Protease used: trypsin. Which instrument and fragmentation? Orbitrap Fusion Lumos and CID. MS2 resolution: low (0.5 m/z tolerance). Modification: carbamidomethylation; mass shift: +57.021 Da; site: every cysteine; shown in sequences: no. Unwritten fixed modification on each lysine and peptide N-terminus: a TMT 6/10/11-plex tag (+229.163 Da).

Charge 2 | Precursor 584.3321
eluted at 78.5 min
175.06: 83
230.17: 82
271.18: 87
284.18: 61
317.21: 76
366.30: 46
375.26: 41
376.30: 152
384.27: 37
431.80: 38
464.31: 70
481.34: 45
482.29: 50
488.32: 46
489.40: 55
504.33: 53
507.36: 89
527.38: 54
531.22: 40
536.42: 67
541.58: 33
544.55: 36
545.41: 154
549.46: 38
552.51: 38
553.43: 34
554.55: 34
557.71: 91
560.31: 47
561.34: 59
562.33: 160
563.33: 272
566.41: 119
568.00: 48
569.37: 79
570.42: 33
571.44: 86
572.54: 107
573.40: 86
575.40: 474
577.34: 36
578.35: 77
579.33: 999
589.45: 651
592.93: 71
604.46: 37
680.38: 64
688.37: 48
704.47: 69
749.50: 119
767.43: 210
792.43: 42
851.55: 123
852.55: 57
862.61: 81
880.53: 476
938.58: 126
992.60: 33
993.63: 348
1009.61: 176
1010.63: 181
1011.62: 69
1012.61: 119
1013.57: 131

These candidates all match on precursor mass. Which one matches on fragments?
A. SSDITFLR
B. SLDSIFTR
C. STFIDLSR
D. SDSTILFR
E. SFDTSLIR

E, peptide SFDTSLIR. b and y ions matched in the spectrum: 6 for A, 6 for B, 5 for C, 5 for D and 12 for E.

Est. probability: 99%
Ions assigned:
| m/z | ion |
|---|---|
| 579.33 | b3 |
| 589.45 | y5 |
| 880.53 | b6 |
| 575.40 | parent-H2O++ |
| 993.63 | b7 |
| 767.43 | b5 |
| 562.33 | b3-NH3 |
| 851.55 | y7 |
| 749.50 | b5-H2O |
| 271.18 | y2-NH3 |
| 571.44 | y5-H2O |
| 175.06 | y1 |
| 317.21 | b1 |
| 464.31 | b2 |
| 704.47 | y6 |
| 680.38 | b4 |
| 561.34 | b3-H2O |
| 488.32 | y4 |